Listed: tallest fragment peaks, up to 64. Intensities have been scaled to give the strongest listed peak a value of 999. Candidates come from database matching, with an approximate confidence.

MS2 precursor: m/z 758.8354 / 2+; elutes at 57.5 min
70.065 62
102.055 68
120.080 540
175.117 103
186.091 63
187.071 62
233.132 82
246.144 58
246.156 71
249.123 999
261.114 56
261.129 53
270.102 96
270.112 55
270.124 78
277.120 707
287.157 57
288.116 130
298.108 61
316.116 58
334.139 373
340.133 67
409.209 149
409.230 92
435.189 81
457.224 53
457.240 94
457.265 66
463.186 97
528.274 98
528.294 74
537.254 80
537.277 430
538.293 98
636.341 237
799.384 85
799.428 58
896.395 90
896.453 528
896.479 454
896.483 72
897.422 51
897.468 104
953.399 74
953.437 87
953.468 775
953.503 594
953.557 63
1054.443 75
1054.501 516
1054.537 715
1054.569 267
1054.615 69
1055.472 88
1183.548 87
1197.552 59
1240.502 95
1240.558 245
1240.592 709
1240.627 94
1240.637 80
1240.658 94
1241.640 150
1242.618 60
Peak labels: 175.117 y1, 246.156 y2, 409.230 y3, 537.277 y4, 636.341 y5, 799.428 y6, 896.453 y7, 953.468 y8, 1054.537 y9, 1183.548 y10, 1240.592 y11, 277.120 b2, 334.139 b3, 463.186 b4, 249.123 a2, 435.189 a4, 187.071 internal EG, 270.112 internal GET-18, 288.116 internal GET, 298.108 internal EGE-18, 316.116 internal EGE, 70.065 imm P, 102.055 imm E, 120.080 imm F
Top candidate: FEGETGPYVQYAR, 99%
Mods: none
Formula: C69H97N17O22
Calculated mass: 1515.6994 Da
Precursor mass error: -28.4 ppm
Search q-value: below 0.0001
Protein: Arginine--tRNA ligase (argS, A5VL03)
Residues: 441-453
Precursor neutral mass: 1515.656 Da

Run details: Sample details: organism: Lactobacillus reuteri; strain: ATCC 23272; material: cell pellet; time: 60 h growth; medium: MRS broth, anaerobic. The proteins underwent trypsin digestion. The instrument in this experiment was TripleTOF 5600.